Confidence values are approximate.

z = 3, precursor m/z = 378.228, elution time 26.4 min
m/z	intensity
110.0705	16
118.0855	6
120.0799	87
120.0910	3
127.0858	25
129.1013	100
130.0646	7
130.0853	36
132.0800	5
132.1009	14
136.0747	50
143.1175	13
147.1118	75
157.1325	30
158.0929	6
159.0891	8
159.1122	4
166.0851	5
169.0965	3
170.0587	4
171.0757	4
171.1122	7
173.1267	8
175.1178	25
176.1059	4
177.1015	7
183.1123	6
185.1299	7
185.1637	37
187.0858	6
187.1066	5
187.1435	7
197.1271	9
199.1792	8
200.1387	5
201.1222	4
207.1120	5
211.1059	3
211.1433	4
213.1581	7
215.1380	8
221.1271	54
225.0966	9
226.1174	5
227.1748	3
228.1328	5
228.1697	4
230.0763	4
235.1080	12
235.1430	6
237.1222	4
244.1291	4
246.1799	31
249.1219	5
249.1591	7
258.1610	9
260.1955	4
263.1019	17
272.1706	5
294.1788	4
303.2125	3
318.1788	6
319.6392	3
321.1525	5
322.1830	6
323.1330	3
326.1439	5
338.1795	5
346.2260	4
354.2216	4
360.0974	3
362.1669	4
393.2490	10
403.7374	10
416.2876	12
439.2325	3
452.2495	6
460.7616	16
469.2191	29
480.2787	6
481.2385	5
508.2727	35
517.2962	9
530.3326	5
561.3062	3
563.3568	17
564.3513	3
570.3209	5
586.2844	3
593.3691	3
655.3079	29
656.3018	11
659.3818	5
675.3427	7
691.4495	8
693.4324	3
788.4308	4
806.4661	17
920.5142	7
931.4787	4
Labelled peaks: Imm-F (120.0799), y1-18 (129.1013), y1-17 (130.0853), y1 (147.1118), a2 (185.1637), b2 (213.1581), y2-18 (228.1697), y2 (246.1799), internal FGI (318.1788), y6^2 (346.2260), y7^2 (403.7374), y4 (416.2876), y8-17^2 (452.2495), y8^2 (460.7616), y9^2 (517.2962), y5 (563.3568), b5 (570.3209), y6 (691.4495), y7 (806.4661), y8 (920.5142)
Top hit: VLNDKFGIVK, 99%
Mods: none
Formula: C53H89N13O14
Monoisotopic mass: 1131.6652 Da
Neutral mass: 1131.662 Da
Order not shown by the fragments: G7-I8

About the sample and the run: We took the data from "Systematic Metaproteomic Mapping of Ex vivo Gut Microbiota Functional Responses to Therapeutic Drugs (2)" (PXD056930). Recorded for this sample: organism: human gut metagenome; material: feces (ex vivo cultured gut microbiota). The sample was digested using trypsin. Spectra from Orbitrap Exploris 480, fragmentation method HCD.